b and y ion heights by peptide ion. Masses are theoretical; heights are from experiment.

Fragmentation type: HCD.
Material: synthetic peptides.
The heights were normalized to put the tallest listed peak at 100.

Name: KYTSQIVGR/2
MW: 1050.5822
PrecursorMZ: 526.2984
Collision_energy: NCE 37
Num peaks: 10
175.119 13 y1
232.140 6 y2
292.166 10 b2
331.209 7 y3
393.213 2 b3
444.293 10 y4
572.352 9 y5
659.383 35 y6
760.431 100 y7
923.495 74 y8

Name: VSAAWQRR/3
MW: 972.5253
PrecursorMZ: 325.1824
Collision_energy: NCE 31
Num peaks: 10
175.119 23 y1
187.108 3 b2
323.183 6 y4 2+
331.220 1 y2
358.701 9 y5 2+
394.220 27 y6 2+
437.736 100 y7 2+
459.279 2 y3
645.358 2 y4
716.395 2 y5

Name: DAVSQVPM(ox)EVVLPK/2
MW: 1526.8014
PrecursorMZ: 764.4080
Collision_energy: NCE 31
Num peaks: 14
147.113 19 y1
187.071 39 b2
244.166 77 y2
286.140 45 b3
357.250 22 y3
373.172 10 b4
456.318 9 y4
464.762 20 y8 2+
501.230 16 b5
600.299 15 b6
928.517 100 y8
1027.586 22 y9
1155.644 3 y10
1242.676 14 y11

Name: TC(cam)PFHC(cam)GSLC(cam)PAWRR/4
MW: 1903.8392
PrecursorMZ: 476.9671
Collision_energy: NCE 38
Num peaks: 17
175.119 35 y1
262.086 14 b2
343.198 11 y5 2+
423.214 8 y6 2+
467.221 34 y11 3+
479.756 3 y7 2+
516.243 3 y12 3+
517.299 2 y3
523.272 6 y8 2+
548.594 3 y13 3+
551.782 44 y9 2+
588.336 2 y4
631.798 100 y10 2+
685.389 11 y5
700.327 36 y11 2+
773.861 15 y12 2+
845.420 3 y6

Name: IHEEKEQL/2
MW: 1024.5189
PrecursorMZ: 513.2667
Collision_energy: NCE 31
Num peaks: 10
132.102 3 y1
251.150 41 b2
380.193 12 b3
447.719 8 b7 2+
456.725 100 y7 2+
509.235 8 b4
517.298 5 y4
646.341 9 y5
775.383 30 y6
912.442 7 y7

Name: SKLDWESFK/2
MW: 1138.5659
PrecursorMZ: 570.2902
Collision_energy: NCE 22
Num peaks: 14
147.113 6 y1
216.134 61 b2
294.181 4 y2
329.218 12 b3
381.213 9 y3
444.245 15 b4
510.256 6 y4
526.774 10 y8 2+
630.325 4 b5
696.335 19 y5
759.367 6 b6
811.362 32 y6
924.446 100 y7
993.468 6 b8

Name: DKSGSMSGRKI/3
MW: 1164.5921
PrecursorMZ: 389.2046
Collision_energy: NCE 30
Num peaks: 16
132.102 6 y1
244.129 13 b2
260.197 7 y2
280.679 13 y5 2+
331.161 5 b3
346.200 10 y6 2+
388.183 6 b4
389.716 13 y7 2+
418.226 14 y8 2+
461.742 59 y9 2+
473.319 38 y4
475.215 17 b5
525.790 8 y10 2+
560.352 100 y5
691.392 20 y6
778.424 8 y7

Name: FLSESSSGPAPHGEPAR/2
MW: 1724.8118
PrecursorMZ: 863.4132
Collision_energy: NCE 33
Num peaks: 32
175.119 18 y1
261.160 28 b2
343.209 60 y3
348.192 13 b3
466.241 5 y9 2+
472.251 9 y4
477.234 5 b4
494.752 8 y10 2+
529.273 43 y5
538.268 9 y11 2+
564.266 4 b5
581.784 7 y12 2+
625.300 20 y13 2+
666.332 11 y6
689.821 9 y14 2+
733.337 47 y15 2+
738.330 3 b7
763.385 100 y7
789.879 9 y16 2+
834.422 8 y8
931.474 51 y9
963.442 4 b10
988.496 47 y10
1075.528 38 y11
1162.560 35 y12
1197.553 8 b12
1249.592 36 y13
1254.575 4 b13
1378.635 10 y14
1383.618 13 b14
1465.667 33 y15
1551.707 3 b16

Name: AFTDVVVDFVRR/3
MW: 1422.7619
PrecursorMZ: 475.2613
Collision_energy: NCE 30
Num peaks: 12
175.119 8 y1
219.113 12 b2
289.182 16 y4 2+
396.230 7 y6 2+
445.764 13 y7 2+
495.298 32 y8 2+
552.812 31 y9 2+
577.357 5 y4
603.336 100 y10 2+
676.870 10 y11 2+
692.384 3 y5
791.452 2 y6

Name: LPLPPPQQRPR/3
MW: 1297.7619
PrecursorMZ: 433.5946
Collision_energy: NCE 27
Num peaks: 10
175.119 2 y1
211.144 19 b2
324.228 2 b3
391.225 3 y6 2+
439.751 18 y7 2+
488.278 100 y8 2+
544.820 22 y9 2+
593.346 13 y10 2+
781.443 2 y6
878.495 2 y7

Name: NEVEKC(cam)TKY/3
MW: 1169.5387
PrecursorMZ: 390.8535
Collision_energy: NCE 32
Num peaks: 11
182.081 100 y1
244.093 16 b2
286.131 7 y4 2+
310.176 48 y2
350.178 43 y5 2+
411.224 32 y3
414.700 57 y6 2+
464.234 41 y7 2+
571.254 84 y4
699.349 45 y5
828.392 32 y6

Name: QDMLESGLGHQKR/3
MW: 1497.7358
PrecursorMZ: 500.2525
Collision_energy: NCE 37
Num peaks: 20
175.119 65 y1
216.140 3 y3 2+
244.093 14 b2
284.669 34 y4 2+
303.214 17 y2
313.180 41 y5 2+
369.722 11 y6 2+
375.133 3 b3
398.233 30 y7 2+
431.272 50 y3
441.749 79 y8 2+
506.270 33 y9 2+
562.812 20 y10 2+
568.331 32 y4
625.353 100 y5
628.332 7 y11 2+
738.437 14 y6
795.458 23 y7
882.490 36 y8
1011.533 16 y9

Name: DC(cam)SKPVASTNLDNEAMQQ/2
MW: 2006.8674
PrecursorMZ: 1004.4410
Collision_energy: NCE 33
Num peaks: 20
147.076 76 y1
275.135 100 y2
276.065 48 b2
363.097 28 b3
406.175 48 y3
477.213 13 y4
491.192 13 b4
530.740 11 b10 2+
587.282 13 b11 2+
588.245 13 b5
644.796 11 b12 2+
687.313 54 b6
758.350 57 b7
766.338 76 b14 2+
845.382 30 b8
946.430 20 b9
1060.473 28 b10
1173.557 17 b11
1288.584 30 b12
1602.706 7 b15